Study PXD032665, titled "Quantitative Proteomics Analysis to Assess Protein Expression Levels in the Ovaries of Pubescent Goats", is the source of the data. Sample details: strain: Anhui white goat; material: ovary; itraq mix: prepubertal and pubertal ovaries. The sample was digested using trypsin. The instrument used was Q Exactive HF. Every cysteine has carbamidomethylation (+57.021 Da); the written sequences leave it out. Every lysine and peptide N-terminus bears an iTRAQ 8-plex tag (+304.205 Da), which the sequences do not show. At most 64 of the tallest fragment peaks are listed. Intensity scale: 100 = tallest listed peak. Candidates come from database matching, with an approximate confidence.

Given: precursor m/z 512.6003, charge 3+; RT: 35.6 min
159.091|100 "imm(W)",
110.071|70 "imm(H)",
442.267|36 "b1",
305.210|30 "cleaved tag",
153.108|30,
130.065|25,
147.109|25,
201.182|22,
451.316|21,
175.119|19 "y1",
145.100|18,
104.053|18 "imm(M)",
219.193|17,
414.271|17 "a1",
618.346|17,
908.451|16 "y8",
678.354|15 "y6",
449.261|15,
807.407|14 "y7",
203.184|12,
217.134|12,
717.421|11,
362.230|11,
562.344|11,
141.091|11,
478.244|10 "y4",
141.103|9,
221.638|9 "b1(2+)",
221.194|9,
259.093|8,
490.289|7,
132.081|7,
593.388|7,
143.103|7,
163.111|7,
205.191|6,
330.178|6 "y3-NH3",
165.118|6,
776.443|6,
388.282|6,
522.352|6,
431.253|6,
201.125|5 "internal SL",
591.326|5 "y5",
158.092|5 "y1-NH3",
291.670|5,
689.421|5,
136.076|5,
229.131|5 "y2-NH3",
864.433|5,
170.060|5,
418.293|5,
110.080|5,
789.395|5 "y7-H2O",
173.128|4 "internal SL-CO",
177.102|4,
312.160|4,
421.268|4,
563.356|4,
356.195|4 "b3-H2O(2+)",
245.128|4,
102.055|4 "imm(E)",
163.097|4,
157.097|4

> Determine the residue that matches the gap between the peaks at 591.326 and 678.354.
The spacing comes out at 87.028. That corresponds to serine (S), residue mass 87.032.

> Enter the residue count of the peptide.
Residues: 10.

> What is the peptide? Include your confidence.
HWTESLMTAR - 0.99

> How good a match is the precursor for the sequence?
Taking 512.6029 as the calculated m/z, the error equals -5.1 ppm.